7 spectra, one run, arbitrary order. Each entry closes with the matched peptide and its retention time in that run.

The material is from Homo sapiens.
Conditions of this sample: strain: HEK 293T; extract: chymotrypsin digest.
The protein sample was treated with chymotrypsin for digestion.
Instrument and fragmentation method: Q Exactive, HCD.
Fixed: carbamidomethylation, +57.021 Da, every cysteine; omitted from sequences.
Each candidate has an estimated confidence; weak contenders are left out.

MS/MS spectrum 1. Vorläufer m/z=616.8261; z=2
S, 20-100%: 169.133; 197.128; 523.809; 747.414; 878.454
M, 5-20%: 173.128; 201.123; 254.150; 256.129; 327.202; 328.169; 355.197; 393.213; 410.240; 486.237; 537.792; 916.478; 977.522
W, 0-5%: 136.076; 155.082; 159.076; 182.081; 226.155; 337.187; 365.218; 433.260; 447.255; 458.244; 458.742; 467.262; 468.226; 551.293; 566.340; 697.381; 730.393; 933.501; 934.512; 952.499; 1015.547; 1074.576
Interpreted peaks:
y1 +Y	182.081
y4 +RNV	551.293
y6 +PV	747.414
y7 +M	878.454
y8 +V	977.522
y9 +P	1074.576
y9++	537.792
b2 +TG	159.076
b3 +P	256.129
b4 +V	355.197
b5 +M	486.237
b9	952.499
y6-NH3	730.393
b4-H2O	337.187
b5-H2O	468.226
a4	327.202
a5	458.244
GP internal	155.082
PV-CO internal	169.133
PV internal	197.128
GPV internal	254.150
PVM internal	328.169
PVRNV internal	566.340
Y immonium	136.076
Candidates: {"TGPVMPVRNVY": "99%"}
tR = 38.0 min

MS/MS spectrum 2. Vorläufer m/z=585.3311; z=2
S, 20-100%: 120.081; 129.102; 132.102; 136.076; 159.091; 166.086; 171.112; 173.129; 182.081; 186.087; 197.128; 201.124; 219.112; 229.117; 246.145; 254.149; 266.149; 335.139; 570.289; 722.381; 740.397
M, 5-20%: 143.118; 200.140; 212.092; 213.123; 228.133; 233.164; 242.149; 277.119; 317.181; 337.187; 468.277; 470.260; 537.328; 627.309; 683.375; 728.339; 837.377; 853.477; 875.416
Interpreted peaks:
y1 +L	132.102
y2 +N	246.145
y3 +A	317.181
b2 +LG	171.112
b3 +A	242.149
b7	570.289
b8 +L	683.375
b9 +G	740.397
b10 +I	853.477
y2-H2O	228.133
y2-NH3	229.117
y5-NH3	470.260
b9-H2O	722.381
a2	143.118
GAG internal	186.087
Candidates: {"LGAGEAALGIANL": "99%"}
tR = 53.9 min

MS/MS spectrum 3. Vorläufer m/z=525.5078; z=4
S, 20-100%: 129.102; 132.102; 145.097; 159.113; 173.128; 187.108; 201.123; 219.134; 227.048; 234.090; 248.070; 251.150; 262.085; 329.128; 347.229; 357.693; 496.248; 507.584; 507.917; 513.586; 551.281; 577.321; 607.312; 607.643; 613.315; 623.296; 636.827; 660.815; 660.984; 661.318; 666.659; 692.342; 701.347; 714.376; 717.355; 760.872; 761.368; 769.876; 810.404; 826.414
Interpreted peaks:
y1 +L	132.102
y2 +S	219.134
y3 +K	347.229
y5 +TE	577.321
y6 +H	714.376
y6++	357.693
y11++	636.827
y12++ +E	701.347
y13++ +H	769.876
y13+++	513.586
y14++ +L	826.414
y14+++	551.281
y16+++ +SV	613.315
y17+++ +C	666.659
b2 +TC	262.085
y2-H2O	201.123
y12-H2O++	692.342
y13-H2O++	760.872
y13-NH3++	761.368
a2	234.090
SV-CO internal	159.113
SV internal	187.108
CS internal	248.070
LH internal	251.150
HTEK internal	496.248
Candidates: {"TCSVLHEGLHNHHTEKSL": "99%"}
tR = 23.5 min

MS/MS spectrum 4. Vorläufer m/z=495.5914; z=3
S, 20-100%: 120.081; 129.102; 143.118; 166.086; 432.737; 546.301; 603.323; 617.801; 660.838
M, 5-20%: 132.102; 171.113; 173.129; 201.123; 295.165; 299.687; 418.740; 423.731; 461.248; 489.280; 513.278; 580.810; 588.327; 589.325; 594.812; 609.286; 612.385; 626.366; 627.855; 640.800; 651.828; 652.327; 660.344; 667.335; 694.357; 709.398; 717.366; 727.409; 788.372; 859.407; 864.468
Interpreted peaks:
y1 +F	166.086
y7	859.407
b2 +AV	171.113
b5 +DRA	513.278
b6 +I	626.366
b7 +T	727.409
b8 +H	864.468
b8++	432.737
b9++ +L	489.280
b10++ +N	546.301
b11++ +N	603.323
b12++ +N	660.344
b7-H2O	709.398
b8-H2O++	423.731
b11-NH3++	594.812
b12-NH3++	651.828
a2	143.118
F immonium	120.081
b12-NH3++ isotope	652.327
Candidates: {"AVDRAITHLNNNF": "99%"}
tR = 34.4 min

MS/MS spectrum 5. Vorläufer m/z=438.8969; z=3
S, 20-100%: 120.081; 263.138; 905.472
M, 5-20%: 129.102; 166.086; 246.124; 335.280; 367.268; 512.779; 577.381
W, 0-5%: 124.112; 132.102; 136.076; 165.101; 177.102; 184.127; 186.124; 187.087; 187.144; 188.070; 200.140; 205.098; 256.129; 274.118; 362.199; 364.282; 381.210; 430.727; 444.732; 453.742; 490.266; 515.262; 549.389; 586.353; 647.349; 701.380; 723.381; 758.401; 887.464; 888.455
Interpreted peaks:
y1 +F	166.086
y2 +P	263.138
b2++ +KK	129.102
b5 +TLD	586.353
b6 +D	701.380
b7 +G	758.401
b8 +F	905.472
b8-H2O	887.464
b8-NH3	888.455
GF-CO internal	177.102
GF internal	205.098
F immonium	120.081
Candidates: {"KKTLDDGFFPF": "99%"}
tR = 53.2 min

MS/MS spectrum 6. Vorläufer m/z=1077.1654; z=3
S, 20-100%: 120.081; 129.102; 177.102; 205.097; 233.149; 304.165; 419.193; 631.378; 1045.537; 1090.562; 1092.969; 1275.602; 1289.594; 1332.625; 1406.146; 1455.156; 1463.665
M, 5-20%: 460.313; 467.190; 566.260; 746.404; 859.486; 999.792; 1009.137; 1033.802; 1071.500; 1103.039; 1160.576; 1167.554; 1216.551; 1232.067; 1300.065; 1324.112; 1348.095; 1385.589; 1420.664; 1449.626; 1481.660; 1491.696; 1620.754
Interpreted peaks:
y2 +TL	233.149
y4 +KV	460.313
y6 +GN	631.378
y7 +D	746.404
y8 +I	859.486
y10 +GE	1045.537
y11 +D	1160.576
y13 +ME	1420.664
y14 +A	1491.696
y15 +E	1620.754
y21++	1103.039
y22++ +E	1167.554
y23++ +E	1232.067
y24++ +S	1275.602
y25++ +N	1332.625
y26++ +F	1406.146
y27++ +D	1463.665
y28+++ +V	1009.137
b2 +GF	205.097
b3 +V	304.165
b4 +D	419.193
b5 +F	566.260
b14	1481.660
b20++	1092.969
b24++	1300.065
b26++ +GN	1385.589
b27++ +K	1449.626
y25-NH3++	1324.112
y27-NH3++	1455.156
a2	177.102
precursor-NH3+++	1071.500
F immonium	120.081
Candidates: {"GFVDFNSEEDAKAAKEAMEDGEIDGNKVTL": "99%"}
tR = 50.2 min

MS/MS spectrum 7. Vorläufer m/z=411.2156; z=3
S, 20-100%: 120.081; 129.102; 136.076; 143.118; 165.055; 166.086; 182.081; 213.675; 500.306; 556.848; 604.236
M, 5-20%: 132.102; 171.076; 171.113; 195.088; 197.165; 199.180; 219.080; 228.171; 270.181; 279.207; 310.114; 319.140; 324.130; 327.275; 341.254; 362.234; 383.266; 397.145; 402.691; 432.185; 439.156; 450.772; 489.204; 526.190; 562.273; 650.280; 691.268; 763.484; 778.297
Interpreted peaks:
y1 +F	166.086
y3 +HE	432.185
y4 +G	489.204
y5 +D	604.236
y6 +S	691.268
y7 +S	778.297
b2 +VK	228.171
b3 +L	341.254
F immonium	120.081
Candidates: {"VKLISSDGHEF": "99%"}
tR = 34.3 min